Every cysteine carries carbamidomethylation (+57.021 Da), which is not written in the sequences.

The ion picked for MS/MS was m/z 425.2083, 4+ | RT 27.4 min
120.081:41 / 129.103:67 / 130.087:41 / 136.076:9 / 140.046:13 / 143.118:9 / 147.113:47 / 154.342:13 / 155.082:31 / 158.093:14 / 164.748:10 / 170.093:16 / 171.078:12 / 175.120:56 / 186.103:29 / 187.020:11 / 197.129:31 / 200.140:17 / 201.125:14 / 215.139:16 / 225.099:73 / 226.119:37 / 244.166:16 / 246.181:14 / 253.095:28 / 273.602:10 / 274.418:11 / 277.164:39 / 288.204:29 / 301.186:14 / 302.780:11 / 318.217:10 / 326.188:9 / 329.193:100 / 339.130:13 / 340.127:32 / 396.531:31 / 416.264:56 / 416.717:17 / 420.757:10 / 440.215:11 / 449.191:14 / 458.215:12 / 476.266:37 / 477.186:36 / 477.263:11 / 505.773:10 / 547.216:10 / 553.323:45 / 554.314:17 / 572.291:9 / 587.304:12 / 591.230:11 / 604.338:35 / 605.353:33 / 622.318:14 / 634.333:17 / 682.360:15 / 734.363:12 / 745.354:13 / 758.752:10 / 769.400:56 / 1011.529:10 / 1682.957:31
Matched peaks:
175.120 y1 +R
288.204 y2 +L
416.264 y3 +Q
553.323 y4 +H
277.164 y4²⁺
682.360 y5 +E
769.400 y6 +S
477.263 y8²⁺ +AL
505.773 y9²⁺ +G
225.099 b2 +SH
340.127 b3 +D
477.186 b4 +H
591.230 b5 +N
158.093 y1-NH3
449.191 a4
226.119 internal PGA
Best hit: SHDHNPGALSEHQLR
Conf.: firm, 99%
Modifications: none; Formula: C70H108N26O24; Error: +0.7 ppm; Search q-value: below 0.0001; Neutral mass: 1696.804 Da

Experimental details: Species of origin: Drosophila melanogaster. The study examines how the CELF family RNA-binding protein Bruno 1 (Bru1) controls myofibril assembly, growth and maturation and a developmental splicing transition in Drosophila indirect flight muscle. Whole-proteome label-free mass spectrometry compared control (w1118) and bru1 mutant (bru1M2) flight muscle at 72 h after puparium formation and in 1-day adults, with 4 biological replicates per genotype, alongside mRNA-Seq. Sample details: material: flight muscle. Protease for the digest: trypsin. Run on Q Exactive HF, fragmented with HCD.